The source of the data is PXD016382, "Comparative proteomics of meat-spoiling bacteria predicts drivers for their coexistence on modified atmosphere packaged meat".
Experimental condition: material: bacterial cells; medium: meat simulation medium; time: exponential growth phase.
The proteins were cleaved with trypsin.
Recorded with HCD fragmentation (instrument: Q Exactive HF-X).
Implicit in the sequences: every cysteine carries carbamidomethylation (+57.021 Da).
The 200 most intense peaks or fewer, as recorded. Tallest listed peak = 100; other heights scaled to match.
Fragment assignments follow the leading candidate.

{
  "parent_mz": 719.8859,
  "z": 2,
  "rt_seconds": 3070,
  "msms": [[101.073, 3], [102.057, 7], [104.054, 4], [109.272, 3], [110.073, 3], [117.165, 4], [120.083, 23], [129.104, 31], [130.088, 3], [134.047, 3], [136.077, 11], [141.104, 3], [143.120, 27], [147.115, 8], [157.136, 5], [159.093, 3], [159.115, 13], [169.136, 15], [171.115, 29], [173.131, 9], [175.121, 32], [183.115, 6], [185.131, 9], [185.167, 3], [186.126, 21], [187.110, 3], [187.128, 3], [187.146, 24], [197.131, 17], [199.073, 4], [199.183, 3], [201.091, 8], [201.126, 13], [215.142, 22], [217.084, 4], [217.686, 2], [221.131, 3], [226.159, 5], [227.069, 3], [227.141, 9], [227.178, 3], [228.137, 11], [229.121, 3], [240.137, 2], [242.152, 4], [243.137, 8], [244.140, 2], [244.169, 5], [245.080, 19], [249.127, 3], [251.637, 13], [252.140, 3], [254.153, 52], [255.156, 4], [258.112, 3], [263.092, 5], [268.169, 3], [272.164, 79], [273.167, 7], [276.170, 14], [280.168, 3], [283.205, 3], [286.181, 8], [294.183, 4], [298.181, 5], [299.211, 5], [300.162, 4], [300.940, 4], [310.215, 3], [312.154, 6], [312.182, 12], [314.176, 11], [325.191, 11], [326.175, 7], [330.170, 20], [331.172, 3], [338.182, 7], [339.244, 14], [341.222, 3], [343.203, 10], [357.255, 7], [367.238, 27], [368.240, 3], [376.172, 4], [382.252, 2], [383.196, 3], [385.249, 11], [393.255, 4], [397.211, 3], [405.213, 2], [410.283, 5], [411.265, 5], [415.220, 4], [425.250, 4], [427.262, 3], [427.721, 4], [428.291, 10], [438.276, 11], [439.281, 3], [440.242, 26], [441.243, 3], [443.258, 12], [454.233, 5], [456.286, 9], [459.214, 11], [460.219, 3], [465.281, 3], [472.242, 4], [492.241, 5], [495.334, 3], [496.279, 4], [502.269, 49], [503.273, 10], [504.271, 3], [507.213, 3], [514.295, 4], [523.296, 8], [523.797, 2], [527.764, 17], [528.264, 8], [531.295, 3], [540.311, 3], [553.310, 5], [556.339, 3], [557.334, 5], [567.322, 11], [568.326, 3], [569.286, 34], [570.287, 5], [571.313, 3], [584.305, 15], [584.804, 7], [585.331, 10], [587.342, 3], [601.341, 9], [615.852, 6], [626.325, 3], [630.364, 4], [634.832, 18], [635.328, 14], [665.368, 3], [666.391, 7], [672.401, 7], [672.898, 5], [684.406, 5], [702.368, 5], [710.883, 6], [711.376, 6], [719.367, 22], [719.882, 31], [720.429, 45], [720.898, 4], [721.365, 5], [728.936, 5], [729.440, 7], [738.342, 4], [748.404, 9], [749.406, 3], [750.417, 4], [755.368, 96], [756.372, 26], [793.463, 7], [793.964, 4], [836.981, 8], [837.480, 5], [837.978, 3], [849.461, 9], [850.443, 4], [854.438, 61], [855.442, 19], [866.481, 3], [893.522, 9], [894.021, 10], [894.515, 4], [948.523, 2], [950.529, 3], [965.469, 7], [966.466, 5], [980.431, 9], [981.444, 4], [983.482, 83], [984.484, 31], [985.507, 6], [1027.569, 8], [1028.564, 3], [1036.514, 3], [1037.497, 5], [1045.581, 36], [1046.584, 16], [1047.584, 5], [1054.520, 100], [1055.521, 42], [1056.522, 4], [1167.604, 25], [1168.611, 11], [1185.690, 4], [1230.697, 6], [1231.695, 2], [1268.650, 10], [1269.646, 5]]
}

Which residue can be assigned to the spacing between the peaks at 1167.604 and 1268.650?
The observed gap, 101.046, agrees with the residue mass of threonine (T), 101.048.

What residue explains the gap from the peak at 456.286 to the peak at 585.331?
A residue mass of 129.043, that of glutamate (E), matches the observed gap of 129.045.

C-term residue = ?
R (arginine).

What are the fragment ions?
175.121 y1+ | 312.182 y2+ | 440.242 y3+ | 569.286 y4+ | 755.368 y5+ | 854.438 y6+ | 427.721 y6++ | 983.482 y7+ | 492.241 y7++ | 1054.520 y8+ | 527.764 y8++ | 1167.604 y9+ | 584.305 y9++ | 1268.650 y10+ | 634.832 y10++ | 171.115 b2+ | 272.164 b3+ | 385.249 b4+ | 456.286 b5+ | 585.331 b6+ | 684.406 b7+ | 738.342 y5-NH3+ | 965.469 y7-H2O+ | 1036.514 y8-H2O+ | 1037.497 y8-NH3+ | 254.153 b3-H2O+ | 367.238 b4-H2O+ | 438.276 b5-H2O+ | 567.322 b6-H2O+ | 666.391 b7-H2O+ | 143.120 a2+ | 244.169 a3+ | 357.255 a4+ | 428.291 a5+ | 557.334 a6+ | 710.883 precursor-H2O++ | 719.882 precursor++ | 157.136 internal-LA-CO | 185.131 internal-LA | 187.146 internal-LT-CO | 197.131 internal-LT-H2O | 201.091 internal-AE | 201.126 internal-EV-CO | 215.142 internal-LT | 229.121 internal-EV | 258.112 internal-EQ | 268.169 internal-TLA-H2O | 286.181 internal-TLA | 300.162 internal-AEV | 314.176 internal-LAE | 101.073 imm Q | 102.057 imm E | 110.073 imm H | 159.093 imm W | 255.156 b3-H2O+ iso1 | 273.167 b3+ iso1 | 368.240 b4-H2O+ iso1 | 439.281 b5-H2O+ iso1 | 441.243 y3+ iso1 | 528.264 y8++ iso1 | 568.326 b6-H2O+ iso1 | 570.287 y4+ iso1 | 584.804 y9++ iso1 | 635.328 y10++ iso1 | 756.372 y5+ iso1 | 855.442 y6+ iso1 | 966.466 y7-H2O+ iso1 | 984.484 y7+ iso1 | 1055.521 y8+ iso1 | 1056.522 y8+ iso2 | 1168.611 y9+ iso1 | 1269.646 y10+ iso1

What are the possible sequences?
GLTLAEVWEQHR, 0.99

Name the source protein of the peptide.
Mannose-6-phosphate isomerase (manA, A0AAW9JL77, Carnobacterium maltaromaticum), residues 57 to 68.

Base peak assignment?
At m/z 1054.520: y8+, corresponding to the last 8 residues (AEVWEQHR), charge 1+.

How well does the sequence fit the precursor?
The expected m/z is 719.8755, making the error +14.4 ppm.